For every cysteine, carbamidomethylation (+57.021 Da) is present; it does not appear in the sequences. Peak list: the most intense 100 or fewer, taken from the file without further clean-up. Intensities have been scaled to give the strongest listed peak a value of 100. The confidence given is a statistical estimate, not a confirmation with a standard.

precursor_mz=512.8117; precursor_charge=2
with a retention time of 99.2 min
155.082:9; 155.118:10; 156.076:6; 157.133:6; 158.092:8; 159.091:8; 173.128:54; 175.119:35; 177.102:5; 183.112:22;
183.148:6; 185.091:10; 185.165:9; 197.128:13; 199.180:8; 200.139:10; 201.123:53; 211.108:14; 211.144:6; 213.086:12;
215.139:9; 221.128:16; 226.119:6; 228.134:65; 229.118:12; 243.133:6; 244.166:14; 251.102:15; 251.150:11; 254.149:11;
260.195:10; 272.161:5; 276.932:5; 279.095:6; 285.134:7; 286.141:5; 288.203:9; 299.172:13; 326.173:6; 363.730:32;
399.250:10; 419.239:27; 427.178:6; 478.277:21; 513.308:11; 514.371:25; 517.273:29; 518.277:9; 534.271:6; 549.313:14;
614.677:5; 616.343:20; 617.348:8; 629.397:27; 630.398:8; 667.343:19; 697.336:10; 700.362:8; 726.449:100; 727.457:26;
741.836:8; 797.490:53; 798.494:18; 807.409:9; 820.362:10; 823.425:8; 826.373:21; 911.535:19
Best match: LNAPDIIIR, probability 99%
Theoretical neutral mass: 1023.6077 Da
Backbone bonds with an ion: 6 of 8
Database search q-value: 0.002
Protein's organism: Aquifex aeolicus
Observed mass: 1023.609 Da
Residues the ladder does not order: D5-I7
Ions assigned: y6 = 726.449 | b2 = 228.134 | y7 = 797.490 | y1 = 175.119 | y6++ = 363.730 | y5 = 629.397 | y6 M+1 = 727.457 | y8 = 911.535 | y7 M+1 = 798.494 | b2-NH3 = 211.108 | b3 = 299.172 | a2 = 200.139 | y7++ = 399.250 | y2 = 288.203 | y1-NH3 = 158.092 | y5 M+1 = 630.398 | internal PDI = 326.173

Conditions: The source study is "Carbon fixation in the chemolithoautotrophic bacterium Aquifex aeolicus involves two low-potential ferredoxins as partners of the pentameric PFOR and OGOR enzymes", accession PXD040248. Derived from Aquifex aeolicus. Sample details: strain: VF5; material: cells; medium: SME mineral medium with thiosulfate under H2/CO2; time: late exponential phase; extract: total protein extract (5% SDS), S-Trap digestion. Digestion protease: trypsin. MS instrument: Q Exactive | fragmentation: HCD.